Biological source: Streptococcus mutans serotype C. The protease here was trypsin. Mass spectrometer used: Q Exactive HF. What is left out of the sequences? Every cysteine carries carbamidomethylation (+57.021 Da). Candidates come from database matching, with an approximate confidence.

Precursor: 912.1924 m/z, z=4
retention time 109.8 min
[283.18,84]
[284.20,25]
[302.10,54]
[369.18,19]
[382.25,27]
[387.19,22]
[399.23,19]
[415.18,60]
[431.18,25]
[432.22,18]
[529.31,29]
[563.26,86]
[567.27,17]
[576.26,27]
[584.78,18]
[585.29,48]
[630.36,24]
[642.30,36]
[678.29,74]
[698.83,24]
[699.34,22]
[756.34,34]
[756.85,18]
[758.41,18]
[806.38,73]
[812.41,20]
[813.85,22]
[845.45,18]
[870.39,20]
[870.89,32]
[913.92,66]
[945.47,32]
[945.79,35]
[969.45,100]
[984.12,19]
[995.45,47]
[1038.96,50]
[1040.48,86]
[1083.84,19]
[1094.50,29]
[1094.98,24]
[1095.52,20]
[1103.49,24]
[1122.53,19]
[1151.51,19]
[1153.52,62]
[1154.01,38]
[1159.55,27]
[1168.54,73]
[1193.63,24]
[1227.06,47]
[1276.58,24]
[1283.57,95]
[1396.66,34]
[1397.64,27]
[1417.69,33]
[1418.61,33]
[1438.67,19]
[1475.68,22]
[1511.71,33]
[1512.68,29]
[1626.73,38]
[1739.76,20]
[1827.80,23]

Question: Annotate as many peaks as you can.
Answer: 432.22 (y3+), 563.26 (y4+), 678.29 (y5+), 806.38 (y6+), 969.45 (y7+), 1040.48 (y8+), 1168.54 (y9+), 584.78 (y9++), 1283.57 (y10+), 1396.66 (y11+), 698.83 (y11++), 1511.71 (y12+), 756.34 (y12++), 1626.73 (y13+), 813.85 (y13++), 1739.76 (y14+), 870.39 (y14++), 913.92 (y15++), 995.45 (y16++), 1038.96 (y17++), 1153.52 (y19++), 1227.06 (y20++), 1276.58 (y21++), 1417.69 (y24++), 284.20 (b3+), 399.23 (b4+), 585.29 (b6+), 812.41 (b8+), 1151.51 (y9-NH3+), 576.26 (y9-NH3++), 567.27 (b6-H2O+), 945.47 (b18-NH3++), 283.18 (internal PGK), 302.10 (internal DGE), 382.25 (internal PGKV), 415.18 (internal LDGE), 431.18 (internal SLDD), 529.31 (internal PGKVF), 630.36 (internal PGKVFT), 870.89 (y14++ 13C)

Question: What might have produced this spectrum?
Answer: AVLDGEINPGKVFTQSYSLDDIDQAYKDMQER, probability 99%

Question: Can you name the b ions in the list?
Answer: b3, b4, b6 and b8.

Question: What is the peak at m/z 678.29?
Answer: The identity of the m/z 678.29 peak is y5+: the last 5 residues (DMQER), charge 1+.